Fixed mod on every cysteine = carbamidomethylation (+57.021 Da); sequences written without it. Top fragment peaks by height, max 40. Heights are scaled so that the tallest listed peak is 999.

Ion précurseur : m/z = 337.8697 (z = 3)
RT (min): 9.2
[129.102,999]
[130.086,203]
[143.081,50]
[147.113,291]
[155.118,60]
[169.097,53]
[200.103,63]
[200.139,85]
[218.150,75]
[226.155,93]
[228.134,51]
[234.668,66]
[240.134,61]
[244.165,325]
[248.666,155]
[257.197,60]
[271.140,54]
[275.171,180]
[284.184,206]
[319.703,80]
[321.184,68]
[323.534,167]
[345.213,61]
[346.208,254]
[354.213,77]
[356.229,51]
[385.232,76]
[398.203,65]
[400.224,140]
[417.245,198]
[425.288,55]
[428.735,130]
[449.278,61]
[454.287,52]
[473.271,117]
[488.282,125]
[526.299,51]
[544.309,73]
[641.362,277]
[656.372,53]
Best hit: (carb)-AKKPAGATPK
Estimated probability: 0.99
Alternatives: nothing close
Elemental formula: C44H78N14O13; Precursor error: -0.0 ppm; Share of listed intensity explained: 56%; Bond coverage: 8 of 9; Protein's organism: Homo sapiens; Residues whose order the peaks leave open: G6-A7
Peak annotations: 129.102 is y1-H2O, 130.086 is y1-NH3, 147.113 is y1, 200.103 is AGA internal, 226.155 is y2-H2O, 228.134 is y5-H2O(2+), 244.165 is y2, 321.184 is y7(2+), 345.213 is y3, 354.213 is b3-NH3, 385.232 is y8(2+), 398.203 is PAGAT internal, 425.288 is KKPA internal, 449.278 is y9(2+), 473.271 is y5, 526.299 is y6-H2O, 544.309 is y6, 641.362 is y7

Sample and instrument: The sample analysed here came from Homo sapiens. The sample: clinical group: histologically normal; time: adult; material: natural killer cells; extract: basic reversed-phase peptide fractionation; method: basic reversed-phase fractionation, LTQ Orbitrap Elite; fraction: 03. Proteins were proteolysed with trypsin. The technique used to fragment the peptides was HCD.